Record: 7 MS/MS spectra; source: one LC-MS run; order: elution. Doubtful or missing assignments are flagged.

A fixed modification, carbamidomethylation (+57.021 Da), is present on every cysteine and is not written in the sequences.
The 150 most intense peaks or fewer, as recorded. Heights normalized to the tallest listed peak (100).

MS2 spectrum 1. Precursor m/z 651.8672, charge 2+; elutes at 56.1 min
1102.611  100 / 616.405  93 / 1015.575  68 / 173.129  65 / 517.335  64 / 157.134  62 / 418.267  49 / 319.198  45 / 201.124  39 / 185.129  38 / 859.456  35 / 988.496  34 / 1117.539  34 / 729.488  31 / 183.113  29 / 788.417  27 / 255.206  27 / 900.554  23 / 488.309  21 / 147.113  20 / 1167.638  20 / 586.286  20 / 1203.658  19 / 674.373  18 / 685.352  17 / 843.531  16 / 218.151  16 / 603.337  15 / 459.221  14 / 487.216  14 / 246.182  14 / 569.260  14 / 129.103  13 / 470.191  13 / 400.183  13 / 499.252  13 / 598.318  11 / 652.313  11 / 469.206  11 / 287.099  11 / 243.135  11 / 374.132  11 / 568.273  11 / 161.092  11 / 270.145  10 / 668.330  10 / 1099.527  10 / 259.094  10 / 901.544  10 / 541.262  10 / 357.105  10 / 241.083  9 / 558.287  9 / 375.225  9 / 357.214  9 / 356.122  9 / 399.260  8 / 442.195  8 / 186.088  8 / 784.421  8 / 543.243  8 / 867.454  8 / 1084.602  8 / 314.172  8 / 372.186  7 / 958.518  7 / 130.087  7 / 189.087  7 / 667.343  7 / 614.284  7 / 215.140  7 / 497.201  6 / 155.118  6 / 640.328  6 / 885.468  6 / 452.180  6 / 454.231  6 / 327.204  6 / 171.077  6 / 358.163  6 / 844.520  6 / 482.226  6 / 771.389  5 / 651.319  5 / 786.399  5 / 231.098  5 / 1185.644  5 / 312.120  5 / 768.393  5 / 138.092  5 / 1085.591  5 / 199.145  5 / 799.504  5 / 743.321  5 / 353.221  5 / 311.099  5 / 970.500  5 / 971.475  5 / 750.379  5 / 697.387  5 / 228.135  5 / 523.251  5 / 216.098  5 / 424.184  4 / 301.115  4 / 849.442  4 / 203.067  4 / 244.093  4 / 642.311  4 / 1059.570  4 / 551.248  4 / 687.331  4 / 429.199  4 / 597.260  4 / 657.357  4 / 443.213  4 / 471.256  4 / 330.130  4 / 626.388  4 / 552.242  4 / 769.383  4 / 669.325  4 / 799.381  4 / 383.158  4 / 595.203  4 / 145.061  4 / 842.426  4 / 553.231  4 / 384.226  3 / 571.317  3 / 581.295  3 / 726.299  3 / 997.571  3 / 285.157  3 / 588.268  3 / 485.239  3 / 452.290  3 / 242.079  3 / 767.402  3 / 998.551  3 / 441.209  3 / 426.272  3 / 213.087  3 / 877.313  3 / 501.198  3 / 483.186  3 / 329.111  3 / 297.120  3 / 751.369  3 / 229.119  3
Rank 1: VTSN[Deamidated]GNIVVVTAK [0.98]
Monoisotopic mass: 1301.7191 Da; Neutral mass: 1301.720 Da
Peak identities: 1102.61 -> y11 | 616.41 -> y6 | 1015.58 -> y10 | 173.13 -> a2 | 517.34 -> y5 | 418.27 -> y4 | 319.20 -> y3 | 201.12 -> b2 | 729.49 -> y7 | 183.11 -> b2-H2O | 900.55 -> y9 | 147.11 -> y1 | 1203.66 -> y12 | 843.53 -> y8 | 218.15 -> y2 | 129.10 -> y1-H2O | 400.18 -> internal N[Deamidated]GNI | 287.10 -> internal N[Deamidated]GN | 374.13 -> internal SN[Deamidated]GN | 161.09 -> internal TS-CO | 270.15 -> b3-H2O | 399.26 -> internal VVVT | 442.20 -> b5-H2O | 867.45 -> b9-H2O | 1084.60 -> y11-H2O | 130.09 -> y1-NH3 | 189.09 -> internal TS | 885.47 -> b9 | 327.20 -> internal NIV | 171.08 -> internal TS-H2O | 786.40 -> b8 | 1185.64 -> y12-H2O | 768.39 -> b8-H2O | 1085.59 -> b11 | 199.15 -> internal VV | 228.14 -> internal NI | 203.07 -> internal SN[Deamidated] | 687.33 -> b7 | 384.23 -> internal GNIV | 997.57 -> y10-H2O | 285.16 -> internal GNI | 998.55 -> y10-NH3 | 426.27 -> internal NIVV

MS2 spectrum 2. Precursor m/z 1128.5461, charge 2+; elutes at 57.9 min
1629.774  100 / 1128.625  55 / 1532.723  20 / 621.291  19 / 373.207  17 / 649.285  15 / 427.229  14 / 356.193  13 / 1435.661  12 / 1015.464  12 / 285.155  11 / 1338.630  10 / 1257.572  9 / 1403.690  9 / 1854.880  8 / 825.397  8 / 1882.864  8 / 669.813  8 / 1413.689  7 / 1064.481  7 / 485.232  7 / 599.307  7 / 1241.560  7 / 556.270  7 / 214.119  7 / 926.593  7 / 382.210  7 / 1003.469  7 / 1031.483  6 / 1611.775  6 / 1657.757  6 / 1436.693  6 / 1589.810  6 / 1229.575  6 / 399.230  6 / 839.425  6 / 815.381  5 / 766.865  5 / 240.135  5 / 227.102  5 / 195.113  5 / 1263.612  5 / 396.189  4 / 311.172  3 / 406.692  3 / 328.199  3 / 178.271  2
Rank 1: AAAAAAAEPPPPPEPAPEPEPEK, carrying a sodium ion in place of a proton (+21.982 Da) at an undetermined site [0.90]
Neutral mass: 2255.078 Da
Peak identities: 1629.77 -> y15 | 1532.72 -> y14 | 621.29 -> y11++ | 373.21 -> y3 | 427.23 -> b6 | 356.19 -> b5 | 1435.66 -> y13 | 285.16 -> b4 | 1338.63 -> y12 | 825.40 -> y7 | 1882.86 -> y18-H2O | 669.81 -> y12++ | 1413.69 -> b16-H2O | 599.31 -> y5 | 1241.56 -> y11 | 214.12 -> b3 | 1611.78 -> y15-H2O | 815.38 -> y15++ | 766.87 -> y14++ | 227.10 -> internal EP | 195.11 -> internal PP | 1263.61 -> b14 | 328.20 -> a5

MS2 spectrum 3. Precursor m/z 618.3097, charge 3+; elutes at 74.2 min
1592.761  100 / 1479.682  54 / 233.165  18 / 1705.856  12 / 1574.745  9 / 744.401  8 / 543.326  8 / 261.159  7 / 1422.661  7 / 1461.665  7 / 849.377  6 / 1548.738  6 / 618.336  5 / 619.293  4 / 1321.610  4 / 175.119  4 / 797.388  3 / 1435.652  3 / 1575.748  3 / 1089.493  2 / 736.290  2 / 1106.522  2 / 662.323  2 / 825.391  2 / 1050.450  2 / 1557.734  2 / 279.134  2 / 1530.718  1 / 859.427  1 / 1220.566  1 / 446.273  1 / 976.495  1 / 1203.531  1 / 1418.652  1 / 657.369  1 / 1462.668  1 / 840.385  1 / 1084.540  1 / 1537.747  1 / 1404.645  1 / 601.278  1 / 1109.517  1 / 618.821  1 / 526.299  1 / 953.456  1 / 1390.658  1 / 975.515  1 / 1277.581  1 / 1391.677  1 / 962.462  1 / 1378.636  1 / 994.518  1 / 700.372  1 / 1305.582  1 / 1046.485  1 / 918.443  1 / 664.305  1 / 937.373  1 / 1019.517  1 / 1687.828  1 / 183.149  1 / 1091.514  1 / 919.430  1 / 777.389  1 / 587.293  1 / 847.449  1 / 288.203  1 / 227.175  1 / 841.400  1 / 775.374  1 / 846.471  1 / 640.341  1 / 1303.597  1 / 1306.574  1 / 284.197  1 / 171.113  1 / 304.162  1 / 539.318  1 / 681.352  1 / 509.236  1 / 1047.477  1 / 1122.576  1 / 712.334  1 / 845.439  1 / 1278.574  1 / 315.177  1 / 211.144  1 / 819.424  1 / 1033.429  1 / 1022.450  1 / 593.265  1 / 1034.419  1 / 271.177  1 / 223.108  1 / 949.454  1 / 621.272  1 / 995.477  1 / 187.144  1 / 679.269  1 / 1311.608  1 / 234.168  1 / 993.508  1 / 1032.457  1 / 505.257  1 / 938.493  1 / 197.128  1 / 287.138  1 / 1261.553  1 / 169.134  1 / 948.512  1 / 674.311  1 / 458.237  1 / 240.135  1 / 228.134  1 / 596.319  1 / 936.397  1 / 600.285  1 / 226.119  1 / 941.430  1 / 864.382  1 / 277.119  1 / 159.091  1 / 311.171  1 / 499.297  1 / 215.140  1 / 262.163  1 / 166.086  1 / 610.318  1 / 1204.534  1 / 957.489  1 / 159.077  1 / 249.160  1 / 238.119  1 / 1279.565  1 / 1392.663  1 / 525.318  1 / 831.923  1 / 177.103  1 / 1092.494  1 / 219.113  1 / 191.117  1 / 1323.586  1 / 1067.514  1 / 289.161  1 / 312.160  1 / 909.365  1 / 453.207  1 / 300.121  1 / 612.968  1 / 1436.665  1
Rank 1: FLLGTTNPQDSNPGTIR plus a sodium ion in place of a proton (+21.982 Da), site not determined [0.90]
Neutral mass: 1851.907 Da
Peak identities: 1592.76 -> y15 | 1479.68 -> y14 | 233.17 -> a2 | 1705.86 -> y16 | 1574.75 -> y15-H2O | 744.40 -> y7 | 543.33 -> y5 | 261.16 -> b2 | 1422.66 -> y13 | 1461.67 -> y14-H2O | 1321.61 -> y12 | 175.12 -> y1 | 1575.75 -> y15-H2O M+1 | 1089.49 -> y10-NH3 | 1106.52 -> y10 | 1220.57 -> y11 | 446.27 -> y4 | 1203.53 -> y11-NH3 | 657.37 -> y6 | 1462.67 -> y14-H2O M+1 | 1404.65 -> y13-H2O | 1109.52 -> b10 | 526.30 -> y5-NH3 | 1687.83 -> y16-H2O | 1091.51 -> b10-H2O | 288.20 -> y2 | 227.18 -> internal LL | 640.34 -> y6-NH3 | 1303.60 -> y12-H2O | 284.20 -> internal LLG | 171.11 -> internal LG | 271.18 -> y2-NH3 | 187.14 -> internal TI-CO | 234.17 -> a2 M+1 | 197.13 -> internal TI-H2O | 226.12 -> internal PQ | 864.38 -> y8-NH3 | 215.14 -> internal TI | 262.16 -> b2 M+1 | 1204.53 -> y11-NH3 M+1 | 159.08 -> internal GT | 525.32 -> y5-H2O | 1092.49 -> b10-NH3

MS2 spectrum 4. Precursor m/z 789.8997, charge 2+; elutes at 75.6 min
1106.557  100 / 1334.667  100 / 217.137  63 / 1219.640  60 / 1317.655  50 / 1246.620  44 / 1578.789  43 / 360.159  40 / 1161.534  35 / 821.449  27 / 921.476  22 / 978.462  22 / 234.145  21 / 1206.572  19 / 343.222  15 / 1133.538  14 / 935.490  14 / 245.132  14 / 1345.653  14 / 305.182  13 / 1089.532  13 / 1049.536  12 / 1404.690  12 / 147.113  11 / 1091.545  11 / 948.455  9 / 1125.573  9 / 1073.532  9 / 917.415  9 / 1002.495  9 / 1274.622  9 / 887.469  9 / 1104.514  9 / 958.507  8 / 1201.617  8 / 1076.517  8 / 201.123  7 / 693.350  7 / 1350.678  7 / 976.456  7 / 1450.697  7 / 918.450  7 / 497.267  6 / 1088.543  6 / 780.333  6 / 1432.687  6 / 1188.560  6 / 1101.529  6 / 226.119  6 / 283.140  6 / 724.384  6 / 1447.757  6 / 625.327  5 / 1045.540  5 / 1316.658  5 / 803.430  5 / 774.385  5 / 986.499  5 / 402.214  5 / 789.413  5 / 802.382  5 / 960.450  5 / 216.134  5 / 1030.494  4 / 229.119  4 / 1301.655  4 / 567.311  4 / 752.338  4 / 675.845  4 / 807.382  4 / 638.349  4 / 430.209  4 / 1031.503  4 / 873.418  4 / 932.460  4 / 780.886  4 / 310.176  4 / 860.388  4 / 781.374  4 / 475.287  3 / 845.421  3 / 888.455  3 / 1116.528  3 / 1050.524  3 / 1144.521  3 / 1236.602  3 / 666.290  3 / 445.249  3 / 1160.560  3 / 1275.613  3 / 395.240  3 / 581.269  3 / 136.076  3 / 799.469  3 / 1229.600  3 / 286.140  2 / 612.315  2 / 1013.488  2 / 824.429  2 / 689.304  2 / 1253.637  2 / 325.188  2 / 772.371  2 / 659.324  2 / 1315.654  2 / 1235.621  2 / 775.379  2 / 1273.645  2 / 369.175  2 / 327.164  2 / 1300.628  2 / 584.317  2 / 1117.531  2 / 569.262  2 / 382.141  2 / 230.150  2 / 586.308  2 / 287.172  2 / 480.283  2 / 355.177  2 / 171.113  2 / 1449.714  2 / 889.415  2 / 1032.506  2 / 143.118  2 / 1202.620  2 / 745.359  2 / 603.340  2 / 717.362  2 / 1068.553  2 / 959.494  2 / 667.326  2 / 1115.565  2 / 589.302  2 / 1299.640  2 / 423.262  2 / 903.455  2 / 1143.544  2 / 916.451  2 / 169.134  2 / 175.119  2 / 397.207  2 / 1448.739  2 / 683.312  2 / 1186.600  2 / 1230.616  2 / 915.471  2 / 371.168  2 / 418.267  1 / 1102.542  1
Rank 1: no peptide assigned
Neutral mass: 1577.785 Da

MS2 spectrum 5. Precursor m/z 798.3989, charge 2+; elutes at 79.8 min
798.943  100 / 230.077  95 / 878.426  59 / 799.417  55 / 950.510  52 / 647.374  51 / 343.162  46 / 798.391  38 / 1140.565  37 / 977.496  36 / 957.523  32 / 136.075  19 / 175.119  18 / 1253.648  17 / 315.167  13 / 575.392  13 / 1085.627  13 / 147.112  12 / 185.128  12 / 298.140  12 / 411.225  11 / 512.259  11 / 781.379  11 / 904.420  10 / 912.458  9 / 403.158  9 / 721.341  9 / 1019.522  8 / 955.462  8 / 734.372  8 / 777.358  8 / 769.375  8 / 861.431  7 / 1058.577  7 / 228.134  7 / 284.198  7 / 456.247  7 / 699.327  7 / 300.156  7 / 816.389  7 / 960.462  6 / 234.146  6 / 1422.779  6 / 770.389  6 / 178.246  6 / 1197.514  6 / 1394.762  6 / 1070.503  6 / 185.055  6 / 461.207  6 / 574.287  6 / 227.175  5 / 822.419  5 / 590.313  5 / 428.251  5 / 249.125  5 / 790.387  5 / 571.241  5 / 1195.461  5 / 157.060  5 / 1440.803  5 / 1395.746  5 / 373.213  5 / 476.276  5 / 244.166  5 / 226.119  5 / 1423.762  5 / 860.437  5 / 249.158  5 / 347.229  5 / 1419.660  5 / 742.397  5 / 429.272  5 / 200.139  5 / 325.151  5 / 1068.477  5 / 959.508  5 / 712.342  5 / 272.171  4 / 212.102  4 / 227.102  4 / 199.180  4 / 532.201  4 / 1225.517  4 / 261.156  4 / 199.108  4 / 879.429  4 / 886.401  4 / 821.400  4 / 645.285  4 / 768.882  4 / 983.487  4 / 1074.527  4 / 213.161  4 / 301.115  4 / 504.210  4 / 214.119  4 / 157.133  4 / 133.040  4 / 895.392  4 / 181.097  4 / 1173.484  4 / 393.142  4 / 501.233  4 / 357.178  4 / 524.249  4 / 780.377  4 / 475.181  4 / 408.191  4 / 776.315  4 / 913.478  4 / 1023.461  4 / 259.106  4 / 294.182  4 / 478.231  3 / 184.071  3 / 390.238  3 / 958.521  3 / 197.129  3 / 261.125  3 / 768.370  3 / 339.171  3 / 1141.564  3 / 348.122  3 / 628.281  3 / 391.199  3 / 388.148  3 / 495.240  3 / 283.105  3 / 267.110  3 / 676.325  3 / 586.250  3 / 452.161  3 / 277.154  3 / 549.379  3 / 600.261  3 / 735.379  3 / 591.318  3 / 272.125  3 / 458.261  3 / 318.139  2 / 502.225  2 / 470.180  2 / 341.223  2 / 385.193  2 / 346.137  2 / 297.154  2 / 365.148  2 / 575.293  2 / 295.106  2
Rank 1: NN[Deamidated]LLYVGSSGNELSK [0.50]; N[Deamidated]NLLYVGSSGNELSK [0.45]
These differ only in where the modification sits.
Neutral mass: 1594.783 Da
Peak identities (top candidate): 230.08 -> b2 | 878.43 -> y9 | 343.16 -> b3 | 1140.57 -> y11 | 977.50 -> y10 | 136.08 -> Y immonium | 1253.65 -> y12 | 315.17 -> a3 | 147.11 -> y1 | 734.37 -> y7 | 456.25 -> b4 | 960.46 -> y10-NH3 | 234.15 -> y2 | 590.31 -> y5 | 428.25 -> a4 | 476.28 -> y4 | 347.23 -> y3 | 325.15 -> b3-H2O | 879.43 -> y9 M+1 | 821.40 -> y8 | 301.12 -> internal GNE | 357.18 -> internal NEL | 259.11 -> internal SGN | 390.24 -> internal LLY | 1141.56 -> y11 M+1 | 388.15 -> internal SGNE | 283.11 -> internal GNE-H2O | 735.38 -> y7 M+1 | 591.32 -> y5 M+1 | 458.26 -> y4-H2O | 346.14 -> internal SSGN

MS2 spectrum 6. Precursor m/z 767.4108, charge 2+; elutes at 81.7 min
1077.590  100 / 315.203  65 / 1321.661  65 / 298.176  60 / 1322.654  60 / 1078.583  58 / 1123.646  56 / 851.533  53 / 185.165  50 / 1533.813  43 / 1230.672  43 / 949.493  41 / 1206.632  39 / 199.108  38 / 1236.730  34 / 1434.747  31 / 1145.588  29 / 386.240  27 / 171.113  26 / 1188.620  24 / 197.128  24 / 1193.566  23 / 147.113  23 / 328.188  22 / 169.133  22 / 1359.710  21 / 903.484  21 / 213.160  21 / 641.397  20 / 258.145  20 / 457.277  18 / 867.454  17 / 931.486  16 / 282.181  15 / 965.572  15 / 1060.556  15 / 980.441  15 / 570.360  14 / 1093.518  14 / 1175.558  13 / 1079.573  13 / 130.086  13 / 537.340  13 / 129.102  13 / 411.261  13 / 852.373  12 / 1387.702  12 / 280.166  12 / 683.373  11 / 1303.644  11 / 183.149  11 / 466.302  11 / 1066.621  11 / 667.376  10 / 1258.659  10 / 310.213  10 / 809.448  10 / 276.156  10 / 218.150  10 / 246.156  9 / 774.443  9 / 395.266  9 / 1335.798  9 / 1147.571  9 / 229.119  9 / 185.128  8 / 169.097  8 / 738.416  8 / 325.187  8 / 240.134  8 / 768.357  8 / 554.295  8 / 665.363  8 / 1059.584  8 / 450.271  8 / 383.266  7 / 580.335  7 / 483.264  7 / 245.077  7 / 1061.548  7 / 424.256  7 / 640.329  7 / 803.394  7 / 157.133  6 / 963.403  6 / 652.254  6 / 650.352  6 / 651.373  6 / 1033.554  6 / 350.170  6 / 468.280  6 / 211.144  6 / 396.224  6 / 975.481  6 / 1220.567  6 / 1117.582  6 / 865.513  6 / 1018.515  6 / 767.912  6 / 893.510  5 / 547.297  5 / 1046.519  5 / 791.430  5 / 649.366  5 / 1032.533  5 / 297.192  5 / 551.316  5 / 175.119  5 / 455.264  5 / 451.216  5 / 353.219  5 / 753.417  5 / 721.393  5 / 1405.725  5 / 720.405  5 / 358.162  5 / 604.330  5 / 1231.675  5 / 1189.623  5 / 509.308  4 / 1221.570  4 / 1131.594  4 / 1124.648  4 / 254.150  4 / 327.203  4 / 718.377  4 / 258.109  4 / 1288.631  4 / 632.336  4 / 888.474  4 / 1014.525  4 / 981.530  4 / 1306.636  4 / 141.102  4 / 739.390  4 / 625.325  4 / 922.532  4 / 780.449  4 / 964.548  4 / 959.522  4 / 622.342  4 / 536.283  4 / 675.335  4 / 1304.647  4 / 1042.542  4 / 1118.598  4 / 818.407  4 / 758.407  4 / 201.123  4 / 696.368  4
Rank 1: no peptide assigned
Neutral mass: 1532.807 Da

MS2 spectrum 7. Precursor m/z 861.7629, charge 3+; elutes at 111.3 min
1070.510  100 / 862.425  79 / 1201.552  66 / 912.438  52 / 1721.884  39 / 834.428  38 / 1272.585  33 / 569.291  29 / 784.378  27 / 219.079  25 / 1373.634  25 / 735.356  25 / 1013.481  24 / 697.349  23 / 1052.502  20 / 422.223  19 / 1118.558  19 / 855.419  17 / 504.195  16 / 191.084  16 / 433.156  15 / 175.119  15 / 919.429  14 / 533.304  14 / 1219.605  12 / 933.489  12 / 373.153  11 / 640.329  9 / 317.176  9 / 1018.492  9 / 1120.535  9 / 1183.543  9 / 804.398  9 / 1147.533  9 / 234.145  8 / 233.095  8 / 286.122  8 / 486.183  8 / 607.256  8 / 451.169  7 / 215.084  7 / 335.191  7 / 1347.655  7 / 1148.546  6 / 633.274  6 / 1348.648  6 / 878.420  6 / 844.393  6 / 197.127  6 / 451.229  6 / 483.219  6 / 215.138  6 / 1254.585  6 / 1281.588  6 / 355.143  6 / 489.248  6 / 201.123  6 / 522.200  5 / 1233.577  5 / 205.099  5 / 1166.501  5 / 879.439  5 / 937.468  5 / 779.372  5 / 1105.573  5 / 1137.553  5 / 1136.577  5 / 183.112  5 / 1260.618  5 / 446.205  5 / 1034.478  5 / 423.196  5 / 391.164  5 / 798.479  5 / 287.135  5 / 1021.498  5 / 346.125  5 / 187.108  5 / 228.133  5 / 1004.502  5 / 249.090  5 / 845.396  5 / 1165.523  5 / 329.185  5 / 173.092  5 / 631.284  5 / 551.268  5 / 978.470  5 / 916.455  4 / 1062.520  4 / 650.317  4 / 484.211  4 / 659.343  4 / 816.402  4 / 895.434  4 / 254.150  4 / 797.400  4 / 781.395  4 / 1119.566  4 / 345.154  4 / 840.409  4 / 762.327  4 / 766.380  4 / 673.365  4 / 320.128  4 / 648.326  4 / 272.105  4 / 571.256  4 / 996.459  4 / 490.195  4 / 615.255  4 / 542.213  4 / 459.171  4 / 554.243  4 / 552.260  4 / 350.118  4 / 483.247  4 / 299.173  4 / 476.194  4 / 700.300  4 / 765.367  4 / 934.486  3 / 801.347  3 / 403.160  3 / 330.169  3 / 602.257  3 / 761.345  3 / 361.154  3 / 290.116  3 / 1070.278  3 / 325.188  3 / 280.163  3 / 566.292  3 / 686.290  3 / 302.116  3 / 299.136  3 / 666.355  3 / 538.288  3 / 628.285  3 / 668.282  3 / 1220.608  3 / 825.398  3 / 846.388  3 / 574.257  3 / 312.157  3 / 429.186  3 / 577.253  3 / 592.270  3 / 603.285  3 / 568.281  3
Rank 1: M[Oxidation]TAINSCIEVDLTGQVVSDSIGTR isolated at M+1 [0.75]
Neutral mass: 2582.267 Da (M+1 peak)
Peak identities: 834.43 -> y8 | 735.36 -> y7 | 1118.56 -> y11 | 855.42 -> prec-H2O+++ | 175.12 -> y1 | 533.30 -> y5 | 1219.61 -> y12 | 933.49 -> y9 | 1018.49 -> y19++ | 249.09 -> b2 | 551.27 -> y11-NH3++ | 916.46 -> y9-NH3 | 816.40 -> y8-H2O | 1119.57 -> y11 M+1 | 320.13 -> b3 | 648.33 -> y6 | 934.49 -> y9 M+1 | 302.12 -> b3-H2O | 1220.61 -> y12 M+1

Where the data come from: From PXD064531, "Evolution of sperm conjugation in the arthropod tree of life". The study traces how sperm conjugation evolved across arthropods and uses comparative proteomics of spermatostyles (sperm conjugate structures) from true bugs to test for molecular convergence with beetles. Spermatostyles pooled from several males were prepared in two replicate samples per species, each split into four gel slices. Sample details: organism: Cuerna striata; material: spermatostyles (pooled from several males); extract: SDS-PAGE gel slice, in-gel tryptic digest; fraction: gel slice 4. Protein cleavage by trypsin. The instrument was Orbitrap Fusion Lumos.